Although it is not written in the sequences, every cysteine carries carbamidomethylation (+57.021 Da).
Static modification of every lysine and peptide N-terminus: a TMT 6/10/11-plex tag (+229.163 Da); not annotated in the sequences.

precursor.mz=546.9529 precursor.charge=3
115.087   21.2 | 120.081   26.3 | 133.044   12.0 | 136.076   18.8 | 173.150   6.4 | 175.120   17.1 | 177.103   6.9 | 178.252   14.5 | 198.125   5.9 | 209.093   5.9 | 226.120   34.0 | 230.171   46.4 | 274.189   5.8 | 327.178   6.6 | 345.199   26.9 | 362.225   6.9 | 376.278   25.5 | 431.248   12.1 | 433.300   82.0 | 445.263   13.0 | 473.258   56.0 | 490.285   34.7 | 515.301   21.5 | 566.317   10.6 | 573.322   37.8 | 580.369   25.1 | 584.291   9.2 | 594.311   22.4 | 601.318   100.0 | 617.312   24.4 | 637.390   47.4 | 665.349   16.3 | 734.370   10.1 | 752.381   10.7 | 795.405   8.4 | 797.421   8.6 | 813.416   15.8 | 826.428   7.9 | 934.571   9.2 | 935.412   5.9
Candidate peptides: {"DQQP(+15.99)QCGFGK": "leaning, 70%"}
Peak annotations: immonium F at 120.081 | immonium C(cam) at 133.044 | cleaved tag at 230.171 | b1 at 345.199 | y1 at 376.278 | y2 at 433.300 | a2 at 445.263 | b2 at 473.258 | a3 at 573.322 | y3 at 580.369 | b3-NH3 at 584.291 | b3 at 601.318 | y4 at 637.390 | y5 at 797.421

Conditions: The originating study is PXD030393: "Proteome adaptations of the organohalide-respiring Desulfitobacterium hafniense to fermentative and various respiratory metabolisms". Material from Desulfitobacterium hafniense DCB-2 was analysed. Conditions of this sample: strain: DCB-2; material: cells; extract: OFF-Gel peptide fraction; fraction: 06. The peptides result from digestion with trypsin. Spectra were acquired by HCD fragmentation; the instrument was Orbitrap Fusion Lumos.